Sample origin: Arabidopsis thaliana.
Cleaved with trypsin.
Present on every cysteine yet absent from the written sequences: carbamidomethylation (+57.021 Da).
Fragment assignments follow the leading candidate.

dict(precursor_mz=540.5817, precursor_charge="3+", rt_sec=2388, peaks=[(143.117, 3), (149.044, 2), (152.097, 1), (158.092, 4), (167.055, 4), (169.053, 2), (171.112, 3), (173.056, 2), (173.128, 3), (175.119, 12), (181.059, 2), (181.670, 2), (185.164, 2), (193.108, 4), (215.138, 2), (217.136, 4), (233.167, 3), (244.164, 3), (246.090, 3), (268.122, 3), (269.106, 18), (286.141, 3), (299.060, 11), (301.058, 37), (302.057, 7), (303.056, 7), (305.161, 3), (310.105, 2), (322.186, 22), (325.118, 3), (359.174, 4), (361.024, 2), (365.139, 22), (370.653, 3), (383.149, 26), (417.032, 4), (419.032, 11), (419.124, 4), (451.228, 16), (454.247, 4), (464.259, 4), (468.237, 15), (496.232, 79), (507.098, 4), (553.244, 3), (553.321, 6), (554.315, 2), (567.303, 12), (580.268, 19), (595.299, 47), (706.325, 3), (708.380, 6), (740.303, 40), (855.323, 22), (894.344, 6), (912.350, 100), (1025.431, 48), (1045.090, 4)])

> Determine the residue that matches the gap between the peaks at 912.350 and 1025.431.
They sit 113.081 apart, and that matches leucine or isoleucine (L/I) (residue mass 113.084).

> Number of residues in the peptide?
It contains 13 residues.

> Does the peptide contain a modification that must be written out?
Nope.

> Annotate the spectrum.
- y1, 175.119
- y2, 322.186
- y3, 451.228
- y4, 580.268
- y5, 740.303
- y5++, 370.653
- y6, 855.323
- y7, 912.350
- y8, 1025.431
- b2, 269.106
- b3, 383.149
- b4, 496.232
- b5, 595.299
- b6, 708.380
- y1-NH3, 158.092
- y2-NH3, 305.161
- y7-H2O, 894.344
- b3-H2O, 365.139
- a4, 468.237
- a5, 567.303
- int. LG-CO, 143.117
- int. LG, 171.112
- int. GD, 173.056
- int. MN, 246.090
- int. LGD, 286.141
- int. MNL, 359.174
- int. CEE, 419.124

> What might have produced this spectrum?
HMNLVLGDCEEFR
ID confidence: 99%
Other possibilities: none in contention